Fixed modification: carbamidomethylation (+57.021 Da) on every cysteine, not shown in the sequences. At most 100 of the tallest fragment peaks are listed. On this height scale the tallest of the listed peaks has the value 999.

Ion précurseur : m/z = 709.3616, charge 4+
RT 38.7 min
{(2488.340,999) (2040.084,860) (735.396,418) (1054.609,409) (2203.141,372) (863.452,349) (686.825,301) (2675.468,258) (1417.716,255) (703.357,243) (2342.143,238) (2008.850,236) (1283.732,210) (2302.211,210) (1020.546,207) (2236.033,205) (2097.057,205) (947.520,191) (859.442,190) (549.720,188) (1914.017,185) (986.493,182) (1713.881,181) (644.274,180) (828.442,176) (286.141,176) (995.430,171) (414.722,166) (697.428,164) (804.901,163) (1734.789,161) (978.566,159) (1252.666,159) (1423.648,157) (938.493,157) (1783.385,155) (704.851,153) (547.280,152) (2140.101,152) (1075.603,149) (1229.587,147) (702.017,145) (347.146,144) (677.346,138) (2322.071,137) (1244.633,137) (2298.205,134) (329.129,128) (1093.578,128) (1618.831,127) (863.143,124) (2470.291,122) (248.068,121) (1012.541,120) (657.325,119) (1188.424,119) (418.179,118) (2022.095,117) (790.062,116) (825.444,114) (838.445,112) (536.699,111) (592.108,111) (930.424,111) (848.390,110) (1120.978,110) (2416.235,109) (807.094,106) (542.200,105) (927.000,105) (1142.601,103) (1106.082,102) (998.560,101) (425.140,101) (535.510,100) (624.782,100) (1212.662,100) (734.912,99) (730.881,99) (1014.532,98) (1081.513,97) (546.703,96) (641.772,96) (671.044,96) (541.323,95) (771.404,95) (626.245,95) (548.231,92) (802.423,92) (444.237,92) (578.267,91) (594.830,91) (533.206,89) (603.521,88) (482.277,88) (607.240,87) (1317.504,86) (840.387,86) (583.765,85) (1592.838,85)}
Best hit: CSVADVYPFDRLEIDLLKGDHLMK (prob. 90%)
Modifications: only the fixed ones
Formula: C126H200N32O38S2
Monoisotopic mass: 2833.4143 Da
Error: +1.1 ppm
Share of listed intensity explained: 32%
Cleavages seen: 9 of 23
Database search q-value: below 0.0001
Protein match: Vascular cell adhesion protein 1 (VCAM1, P19320)
Position in protein: 137-160
Protein's organism: Homo sapiens
Residues whose order the peaks leave open: C1-S2, P8-L12, E13-D15, K18-K24
Peak labels:
- 248.068: b2
- 286.141: int(VAD)
- 329.129: b3-H2O
- 414.722: y7²⁺
- 418.179: b4
- 533.206: b5
- 704.851: precursor-H2O⁴⁺
- 828.442: y7
- 1020.546: y17²⁺
- 1054.609: y9
- 1093.578: y18-NH3²⁺
- 1142.601: y19-H2O²⁺
- 1244.633: y21²⁺
- 1417.716: precursor²⁺
- 1423.648: b12
- 2022.095: y17-H2O
- 2040.084: y17
- 2203.141: y18
- 2302.211: y19
- 2470.291: y21-H2O
- 2488.340: y21

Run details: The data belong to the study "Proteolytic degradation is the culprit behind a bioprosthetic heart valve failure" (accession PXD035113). In terms of species, the sample is from Homo sapiens. Proteolytic enzyme: trypsin. The peptides were measured on maXis.